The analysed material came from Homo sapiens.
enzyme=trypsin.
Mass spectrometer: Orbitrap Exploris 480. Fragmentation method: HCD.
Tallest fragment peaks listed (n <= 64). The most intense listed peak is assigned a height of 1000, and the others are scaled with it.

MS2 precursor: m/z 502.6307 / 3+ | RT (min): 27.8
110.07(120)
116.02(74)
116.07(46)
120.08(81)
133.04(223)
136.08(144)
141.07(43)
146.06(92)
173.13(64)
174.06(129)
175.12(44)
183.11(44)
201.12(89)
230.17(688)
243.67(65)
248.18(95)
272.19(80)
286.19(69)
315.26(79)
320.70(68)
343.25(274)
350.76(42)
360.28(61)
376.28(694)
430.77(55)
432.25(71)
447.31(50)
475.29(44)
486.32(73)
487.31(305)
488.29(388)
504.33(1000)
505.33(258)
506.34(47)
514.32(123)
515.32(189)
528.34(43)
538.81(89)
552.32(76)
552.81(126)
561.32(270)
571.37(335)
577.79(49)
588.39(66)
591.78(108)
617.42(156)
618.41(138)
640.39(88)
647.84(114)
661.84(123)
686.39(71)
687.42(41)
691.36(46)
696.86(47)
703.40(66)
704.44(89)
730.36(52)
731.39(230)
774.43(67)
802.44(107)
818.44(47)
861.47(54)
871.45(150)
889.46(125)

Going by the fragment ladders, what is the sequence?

Precursor (3+) at m/z 502.6307: neutral mass 1504.870 Da.

The y ladder begins at 19.018 (water plus a proton) and is read from the C-terminus:
y1 376.28: +357.26 = K(+229.16)
y2 504.33: +128.05 = Q
y3 617.42: +113.09 = L/I
y4 704.44: +87.02 = S
Delta (MH+ - last y): 801.44 = a gap, left open

b ions: N-terminus first, starting mass one proton (1.007):
b1 343.25: +342.24 = L/I with the terminal +229.16
b? 571.37: +228.12 = a mass that would fit D + L/I, or E + V
b? 731.39: +160.02 = C(+57.02)
b? 802.44: +71.05 = A
b? 889.46: +87.02 = S
Between the last b ion and the whole peptide (MH+ - H2O): 598.41 = a gap, left open

Result: (tmt)-L[228.12]C(cam)ASLQK(tmt), incomplete where a mass is shown. L stands for leucine or isoleucine, which have the same mass.

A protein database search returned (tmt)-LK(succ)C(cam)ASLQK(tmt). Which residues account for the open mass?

The gap of 228.12 is K(succ), calculated 228.111.
The whole peptide comes to 1504.869 Da, against 1504.870 measured.

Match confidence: good
Ion assignments: 504.33 (y2), 376.28 (y1), 230.17 (whole tag), 571.37 (b2), 487.31 (y2-NH3), 343.25 (b1), 731.39 (b3), 133.04 (immonium C(cam)), 617.42 (y3), 871.45 (b5-H2O), 889.46 (b5), 802.44 (b4), 201.12 (int SL), 704.44 (y4), 315.26 (a1), 486.32 (y2-H2O), 286.19 (b2++), 774.43 (a4), 703.40 (a3), 173.13 (int SL-CO), 861.47 (a5), 183.11 (int SL-H2O), 687.42 (y4-NH3)